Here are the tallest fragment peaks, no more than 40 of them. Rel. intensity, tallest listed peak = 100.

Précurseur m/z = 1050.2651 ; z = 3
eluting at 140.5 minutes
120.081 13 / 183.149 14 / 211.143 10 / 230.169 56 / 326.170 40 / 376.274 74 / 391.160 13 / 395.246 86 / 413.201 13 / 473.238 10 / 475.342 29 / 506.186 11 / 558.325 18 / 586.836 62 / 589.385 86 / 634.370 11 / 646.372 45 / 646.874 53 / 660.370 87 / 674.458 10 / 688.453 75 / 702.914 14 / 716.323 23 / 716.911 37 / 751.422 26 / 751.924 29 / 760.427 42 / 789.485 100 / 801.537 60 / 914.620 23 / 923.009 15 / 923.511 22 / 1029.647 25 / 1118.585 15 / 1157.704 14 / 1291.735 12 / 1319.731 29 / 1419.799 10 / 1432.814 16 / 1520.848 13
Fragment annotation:
- 376.274: y1
- 475.342: y2
- 589.385: y3
- 688.453: y4
- 801.537: y5
- 914.620: y6
- 1029.647: y7
- 1157.704: y8
- 1419.799: y10
- 674.458: b2
- 789.485: b3
- 395.246: b3++
- 558.325: b7++
- 586.836: b8++
- 1319.731: b9
- 660.370: b9++
- 1432.814: b10
- 716.911: b10++
- 760.427: b11++
- 923.009: b14++
- 751.422: b11-H2O++
- 1291.735: a9
- 183.149: int(PL-CO)
- 211.143: int(PL)
- 326.170: int(PLD)
- 391.160: int(DFQ)
- 413.201: int(SPLD)
- 473.238: int(PLDF)
- 506.186: int(DFQD)
- 716.323: int(PLDFQD)
- 120.081: imm F
- 230.169: tag ion
- 751.924: b11-H2O++ iso1
- 923.511: b14++ iso1
Hits:
1) (tmt)-SK(tmt)DPAGTGFISPLDFQDIIVNVK(tmt) [0.99]
Molecular formula: C136[13C]12H237N30[15N]3O41 | Precursor mass error: -1.7 ppm | Explained intensity: 89% | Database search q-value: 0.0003 | Measured neutral mass: 3147.773 Da

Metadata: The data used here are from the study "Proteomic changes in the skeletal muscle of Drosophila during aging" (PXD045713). The biological material was derived from Drosophila melanogaster. Conditions of this sample: run type: fraction series; strain: w1118; material: thorax (skeletal muscle), male; mixed conditions: age 1 week and 8 weeks; fraction: 3. Peptides were generated by digestion with trypsin. Fragmentation: HCD; instrument: Orbitrap Fusion.